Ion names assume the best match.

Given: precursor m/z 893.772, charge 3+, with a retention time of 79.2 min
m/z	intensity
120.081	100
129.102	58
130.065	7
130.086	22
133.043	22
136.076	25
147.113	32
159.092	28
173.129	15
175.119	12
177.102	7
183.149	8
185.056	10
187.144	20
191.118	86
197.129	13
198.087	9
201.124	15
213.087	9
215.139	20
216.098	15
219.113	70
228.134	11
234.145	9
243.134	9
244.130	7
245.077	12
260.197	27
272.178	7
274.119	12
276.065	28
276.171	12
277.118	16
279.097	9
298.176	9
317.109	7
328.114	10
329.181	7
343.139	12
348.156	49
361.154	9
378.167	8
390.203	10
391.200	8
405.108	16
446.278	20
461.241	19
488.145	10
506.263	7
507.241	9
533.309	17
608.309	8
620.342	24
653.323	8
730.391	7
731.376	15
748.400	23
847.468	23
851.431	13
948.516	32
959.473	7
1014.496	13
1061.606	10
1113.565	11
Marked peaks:
147.113	y1
260.197	y2
446.278	y3
533.309	y4
620.342	y5
748.400	y6
847.468	y7
948.516	y8
1061.606	y9
219.113	b2
348.156	b3
461.241	b4
608.309	b5
851.431	b7
1014.496	b8
1113.565	b9
129.102	y1-H2O
130.086	y1-NH3
730.391	y6-H2O
731.376	y6-NH3
191.118	a2
173.129	TV-CO internal
187.144	TL-CO internal
197.129	TL-H2O internal
198.087	QS-H2O internal
201.124	TV internal
215.139	TL internal
216.098	QS internal
228.134	VQ internal
243.134	EL internal
244.130	KD internal
245.077	DE internal
274.119	SW internal
276.065	C[Carbamidomethyl]D internal
276.171	FK internal
277.118	FE internal
279.097	DY internal
329.181	TVQ internal
343.139	SSW-H2O internal
361.154	SSW internal
378.167	DYV internal
390.203	FEL internal
391.200	FKD internal
405.108	C[Carbamidomethyl]DE internal
506.263	KDYV internal
120.081	Imm-F
133.043	Imm-C(cam)
136.076	Imm-Y
159.092	Imm-W
Potential peptides:
- AFELFKDYVC[Carbamidomethyl]DETLTVQSSWLK, 99%
Mods: carbamidomethylation on C10 | Monoisotopic mass: 2678.2938 Da | Matched intensity: 89% | Bonds covered: 16 of 21 | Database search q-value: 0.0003 | Protein: Isoleucine--tRNA ligase (ileS, Q73JB2) | Protein positions: 1049-1070 | Taxon: Treponema denticola | Precursor neutral mass: 2678.294 Da

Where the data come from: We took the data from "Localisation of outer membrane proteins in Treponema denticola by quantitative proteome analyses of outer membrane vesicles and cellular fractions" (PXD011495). Derived from Treponema denticola ATCC 35405. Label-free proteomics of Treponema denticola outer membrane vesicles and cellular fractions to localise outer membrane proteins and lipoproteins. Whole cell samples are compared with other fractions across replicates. Protease: trypsin. Acquired on Q Exactive with HCD.